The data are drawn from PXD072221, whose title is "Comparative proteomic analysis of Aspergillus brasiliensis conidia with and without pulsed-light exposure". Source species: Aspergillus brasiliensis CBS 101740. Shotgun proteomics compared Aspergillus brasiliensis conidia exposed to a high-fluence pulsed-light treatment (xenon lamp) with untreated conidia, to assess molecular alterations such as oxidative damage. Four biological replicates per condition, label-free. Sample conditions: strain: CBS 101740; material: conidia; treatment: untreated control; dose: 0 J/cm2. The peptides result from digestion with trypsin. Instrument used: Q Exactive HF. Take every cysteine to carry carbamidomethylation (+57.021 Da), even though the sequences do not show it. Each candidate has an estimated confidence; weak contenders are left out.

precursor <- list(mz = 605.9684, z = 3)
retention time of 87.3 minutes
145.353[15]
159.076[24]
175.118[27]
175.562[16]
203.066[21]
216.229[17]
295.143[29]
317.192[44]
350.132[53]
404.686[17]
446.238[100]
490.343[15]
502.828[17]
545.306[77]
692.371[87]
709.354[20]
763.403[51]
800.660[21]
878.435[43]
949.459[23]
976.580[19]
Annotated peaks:
y1+: 175.118
y3+: 317.192
y4+: 446.238
y5+: 545.306
y6+: 692.371
y7+: 763.403
y8+: 878.435
y9+: 949.459
b2+: 203.066
b3+: 350.132
b6+: 709.354
SA internal: 159.076
FF internal: 295.143
Peptide call: SDFFLVSAADAFVEAAR (99%)
Formula: C83H122N20O26
Theoretical neutral mass: 1814.8839 Da
Explained intensity: 81%
Bonds covered: 11 of 16
Organism: Aspergillus brasiliensis